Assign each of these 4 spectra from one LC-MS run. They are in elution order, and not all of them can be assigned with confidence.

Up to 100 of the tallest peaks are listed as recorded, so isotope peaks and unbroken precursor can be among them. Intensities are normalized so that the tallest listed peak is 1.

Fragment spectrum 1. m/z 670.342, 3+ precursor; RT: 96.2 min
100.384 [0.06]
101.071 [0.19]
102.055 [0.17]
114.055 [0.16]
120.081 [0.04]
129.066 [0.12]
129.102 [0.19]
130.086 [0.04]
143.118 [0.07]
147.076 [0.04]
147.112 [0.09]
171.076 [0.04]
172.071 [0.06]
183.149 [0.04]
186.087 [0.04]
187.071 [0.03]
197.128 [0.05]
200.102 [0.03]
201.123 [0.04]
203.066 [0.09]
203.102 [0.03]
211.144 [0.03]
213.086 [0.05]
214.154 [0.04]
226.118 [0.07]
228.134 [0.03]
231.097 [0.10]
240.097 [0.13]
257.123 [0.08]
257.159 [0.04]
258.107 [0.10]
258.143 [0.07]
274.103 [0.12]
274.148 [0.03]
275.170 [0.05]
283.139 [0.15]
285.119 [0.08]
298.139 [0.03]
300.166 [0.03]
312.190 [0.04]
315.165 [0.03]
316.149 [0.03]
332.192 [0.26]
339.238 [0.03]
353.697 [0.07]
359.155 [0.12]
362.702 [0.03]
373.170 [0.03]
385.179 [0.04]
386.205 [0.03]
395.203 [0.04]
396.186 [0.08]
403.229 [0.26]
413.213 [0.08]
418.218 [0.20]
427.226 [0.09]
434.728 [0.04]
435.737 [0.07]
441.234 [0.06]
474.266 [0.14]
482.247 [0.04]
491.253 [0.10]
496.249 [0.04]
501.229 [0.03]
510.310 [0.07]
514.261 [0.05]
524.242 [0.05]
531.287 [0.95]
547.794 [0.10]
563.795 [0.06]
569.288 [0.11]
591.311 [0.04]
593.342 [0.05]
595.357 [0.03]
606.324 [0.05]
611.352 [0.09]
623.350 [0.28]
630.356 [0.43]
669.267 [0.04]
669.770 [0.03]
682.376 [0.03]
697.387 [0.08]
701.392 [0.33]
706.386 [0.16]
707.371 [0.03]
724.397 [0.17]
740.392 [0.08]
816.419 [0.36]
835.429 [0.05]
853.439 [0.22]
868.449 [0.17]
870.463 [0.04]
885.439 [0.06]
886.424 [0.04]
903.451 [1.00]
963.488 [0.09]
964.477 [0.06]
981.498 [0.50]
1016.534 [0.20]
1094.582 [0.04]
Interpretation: not identified

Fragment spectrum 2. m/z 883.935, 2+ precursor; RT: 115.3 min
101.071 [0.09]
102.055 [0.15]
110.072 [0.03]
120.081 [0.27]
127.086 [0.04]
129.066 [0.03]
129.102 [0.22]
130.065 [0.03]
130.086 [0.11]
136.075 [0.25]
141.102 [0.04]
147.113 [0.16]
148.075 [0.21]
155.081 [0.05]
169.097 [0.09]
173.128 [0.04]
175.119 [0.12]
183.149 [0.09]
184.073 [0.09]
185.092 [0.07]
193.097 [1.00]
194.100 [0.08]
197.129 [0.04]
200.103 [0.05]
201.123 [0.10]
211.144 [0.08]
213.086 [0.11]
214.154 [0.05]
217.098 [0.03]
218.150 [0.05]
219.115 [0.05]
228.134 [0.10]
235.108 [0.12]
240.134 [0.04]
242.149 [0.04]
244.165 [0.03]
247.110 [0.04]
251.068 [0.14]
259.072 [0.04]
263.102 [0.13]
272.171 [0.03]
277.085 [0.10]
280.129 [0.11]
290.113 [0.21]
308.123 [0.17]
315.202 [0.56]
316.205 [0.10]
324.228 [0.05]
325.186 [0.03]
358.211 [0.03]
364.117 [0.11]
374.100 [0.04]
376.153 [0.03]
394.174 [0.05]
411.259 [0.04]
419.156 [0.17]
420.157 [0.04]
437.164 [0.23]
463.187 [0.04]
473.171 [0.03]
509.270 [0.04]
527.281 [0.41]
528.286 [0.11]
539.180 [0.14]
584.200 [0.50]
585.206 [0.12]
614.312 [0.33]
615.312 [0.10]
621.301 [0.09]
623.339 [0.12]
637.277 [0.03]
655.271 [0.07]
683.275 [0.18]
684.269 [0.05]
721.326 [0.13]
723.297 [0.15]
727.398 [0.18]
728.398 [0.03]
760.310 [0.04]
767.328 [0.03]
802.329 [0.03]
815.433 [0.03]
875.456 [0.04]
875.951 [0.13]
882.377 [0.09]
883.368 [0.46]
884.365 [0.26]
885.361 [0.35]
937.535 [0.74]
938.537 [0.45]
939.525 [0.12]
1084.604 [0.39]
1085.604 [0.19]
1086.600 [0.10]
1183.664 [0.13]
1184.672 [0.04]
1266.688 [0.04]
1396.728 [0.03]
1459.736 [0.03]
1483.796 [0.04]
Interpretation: [Carbamidomethyl]-YSEM[Oxidation]VFPILSPDPAK
Certainty: 75%
Other candidates: n/a
Peak labels: 102.055 is imm E, 120.081 is imm F, 129.102 is y_1-H2O, 130.086 is y_1-NH3, 136.075 is imm Y, 141.102 is int PA-CO, 147.113 is y_1, 169.097 is int PA, 183.149 is int PI-CO, 185.092 is int SP, 193.097 is a_1, 194.100 is a_1 13C, 201.123 is y_2-NH3, 211.144 is int PI, 213.086 is int PD, 218.150 is y_2, 219.115 is int M[Oxidation]V-CO, 247.110 is int M[Oxidation]V, 259.072 is int EM[Oxidation]-H2O, 277.085 is int EM[Oxidation], 280.129 is a_2, 290.113 is b_2-H2O, 308.123 is b_2, 315.202 is y_3, 316.205 is y_3 13C, 324.228 is int PIL, 358.211 is int FPI, 364.117 is int SEM[Oxidation], 376.153 is int EM[Oxidation]V, 411.259 is int PILS, 419.156 is b_3-H2O, 420.157 is b_3-H2O 13C, 437.164 is b_3, 463.187 is int SEM[Oxidation]V, 509.270 is y_5-H2O, 527.281 is y_5, 528.286 is y_5 13C, 584.200 is b_4, 585.206 is b_4 13C, 614.312 is y_6, 615.312 is y_6 13C, 623.339 is int PILSPD, 655.271 is a_5, 683.275 is b_5, 727.398 is y_7, 728.398 is y_7 13C, 937.535 is y_9, 938.537 is y_9 13C, 1084.604 is y_10, 1085.604 is y_10 13C, 1086.600 is y_10 13C2, 1183.664 is y_11, 1184.672 is y_11 13C, 1459.736 is y_13

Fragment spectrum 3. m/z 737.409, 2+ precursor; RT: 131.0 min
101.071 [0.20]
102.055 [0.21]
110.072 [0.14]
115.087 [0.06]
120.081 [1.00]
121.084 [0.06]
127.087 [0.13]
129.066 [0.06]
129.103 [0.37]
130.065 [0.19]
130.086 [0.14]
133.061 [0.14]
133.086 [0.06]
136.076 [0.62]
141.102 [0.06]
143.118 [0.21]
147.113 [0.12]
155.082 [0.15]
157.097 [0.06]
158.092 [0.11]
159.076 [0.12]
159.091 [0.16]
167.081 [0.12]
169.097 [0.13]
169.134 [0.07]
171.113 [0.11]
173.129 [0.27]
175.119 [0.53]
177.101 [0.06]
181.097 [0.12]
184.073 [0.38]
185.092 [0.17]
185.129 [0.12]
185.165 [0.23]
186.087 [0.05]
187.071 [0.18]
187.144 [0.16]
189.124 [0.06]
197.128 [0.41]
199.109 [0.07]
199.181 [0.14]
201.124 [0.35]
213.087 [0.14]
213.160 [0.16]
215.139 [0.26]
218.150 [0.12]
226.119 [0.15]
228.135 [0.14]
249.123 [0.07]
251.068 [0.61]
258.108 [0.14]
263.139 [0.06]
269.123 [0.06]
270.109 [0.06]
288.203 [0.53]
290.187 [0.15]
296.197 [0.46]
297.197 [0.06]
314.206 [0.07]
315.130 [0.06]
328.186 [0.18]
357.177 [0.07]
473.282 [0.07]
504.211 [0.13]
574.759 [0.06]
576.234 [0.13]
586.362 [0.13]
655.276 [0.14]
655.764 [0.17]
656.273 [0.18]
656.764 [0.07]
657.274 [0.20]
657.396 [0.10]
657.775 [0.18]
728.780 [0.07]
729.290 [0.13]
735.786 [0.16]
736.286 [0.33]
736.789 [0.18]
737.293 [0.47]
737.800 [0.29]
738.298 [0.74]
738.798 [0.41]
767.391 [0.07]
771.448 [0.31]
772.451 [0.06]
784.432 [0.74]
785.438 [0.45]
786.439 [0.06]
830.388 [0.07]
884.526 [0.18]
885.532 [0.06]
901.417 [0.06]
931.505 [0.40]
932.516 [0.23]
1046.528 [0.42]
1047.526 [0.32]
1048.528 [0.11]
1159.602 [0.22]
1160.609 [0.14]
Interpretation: LTVLDFPGNLDLR with an M+1 precursor
Certainty: 99%
Other candidates: n/a
Peak labels: 120.081 is imm F, 121.084 is imm F 13C, 158.092 is y_1-NH3, 175.119 is y_1, 187.144 is a_2, 197.128 is b_2-H2O, 215.139 is b_2, 269.123 is int PGN, 288.203 is y_2, 296.197 is b_3-H2O, 297.197 is b_3-H2O 13C, 314.206 is b_3, 328.186 is int VLD, 784.432 is y_7, 785.438 is y_7 13C, 786.439 is y_7 13C2, 931.505 is y_8, 932.516 is y_8 13C, 1046.528 is y_9, 1047.526 is y_9 13C, 1048.528 is y_9 13C2, 1159.602 is y_10, 1160.609 is y_10 13C

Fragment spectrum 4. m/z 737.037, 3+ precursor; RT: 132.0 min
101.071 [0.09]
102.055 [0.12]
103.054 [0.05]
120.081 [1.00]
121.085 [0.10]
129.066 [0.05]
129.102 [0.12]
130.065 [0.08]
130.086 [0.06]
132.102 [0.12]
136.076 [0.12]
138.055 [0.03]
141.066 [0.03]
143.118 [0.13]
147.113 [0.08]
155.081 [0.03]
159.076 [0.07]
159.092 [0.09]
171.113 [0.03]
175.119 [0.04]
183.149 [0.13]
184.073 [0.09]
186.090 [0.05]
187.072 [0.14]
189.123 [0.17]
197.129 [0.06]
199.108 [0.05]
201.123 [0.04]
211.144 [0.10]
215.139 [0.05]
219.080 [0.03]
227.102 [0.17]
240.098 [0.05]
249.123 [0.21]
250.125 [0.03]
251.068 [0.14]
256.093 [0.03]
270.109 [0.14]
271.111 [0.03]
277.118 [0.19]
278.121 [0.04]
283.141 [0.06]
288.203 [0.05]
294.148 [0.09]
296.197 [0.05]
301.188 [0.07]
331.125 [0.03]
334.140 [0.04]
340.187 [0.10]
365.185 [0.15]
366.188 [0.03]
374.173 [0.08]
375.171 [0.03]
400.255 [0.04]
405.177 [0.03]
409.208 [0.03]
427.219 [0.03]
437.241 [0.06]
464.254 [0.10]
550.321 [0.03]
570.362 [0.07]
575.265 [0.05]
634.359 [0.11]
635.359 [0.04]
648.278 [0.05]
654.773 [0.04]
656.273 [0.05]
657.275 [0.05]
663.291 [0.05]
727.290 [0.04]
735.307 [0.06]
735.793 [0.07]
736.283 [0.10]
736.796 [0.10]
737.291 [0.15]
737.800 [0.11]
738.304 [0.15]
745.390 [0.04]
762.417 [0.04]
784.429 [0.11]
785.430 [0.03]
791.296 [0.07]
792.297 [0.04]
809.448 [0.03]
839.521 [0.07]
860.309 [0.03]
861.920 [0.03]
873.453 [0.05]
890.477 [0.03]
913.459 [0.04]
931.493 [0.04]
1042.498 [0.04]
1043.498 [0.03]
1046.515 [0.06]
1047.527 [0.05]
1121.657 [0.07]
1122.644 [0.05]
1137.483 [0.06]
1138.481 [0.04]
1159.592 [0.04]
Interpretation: FQ[Deamidated]PLPELSEFEQQGLVAM[Oxidation]K with an M+1 precursor
Certainty: 90%
Other candidates: n/a
Peak labels: 101.071 is imm Q, 102.055 is imm E, 120.081 is imm F, 121.085 is imm F 13C, 129.102 is y_1-H2O, 130.086 is y_1-NH3, 147.113 is y_1, 249.123 is a_2, 250.125 is a_2 13C, 277.118 is b_2, 278.121 is b_2 13C, 294.148 is y_2, 301.188 is y_3-CH4SO, 340.187 is int Q[Deamidated]PL, 365.185 is y_3, 366.188 is y_3 13C, 374.173 is b_3, 400.255 is y_4-CH4SO, 405.177 is int FEQ, 427.219 is int PELS, 437.241 is int Q[Deamidated]PLP, 464.254 is y_4, 550.321 is int PLPEL, 570.362 is y_6-CH4SO, 634.359 is y_6, 635.359 is y_6 13C, 745.390 is y_7-NH3, 762.417 is y_7, 873.453 is y_8-NH3, 890.477 is y_8, 913.459 is b_8

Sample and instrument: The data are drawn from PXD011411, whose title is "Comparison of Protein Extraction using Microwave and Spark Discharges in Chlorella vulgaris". Organism(s): Chlorella vulgaris. Recorded for this sample: material: whole cells; treatment: spark discharge; extract: pellet; time: directly processed. Peptides were produced with trypsin as the protease. These are HCD spectra acquired on Q Exactive.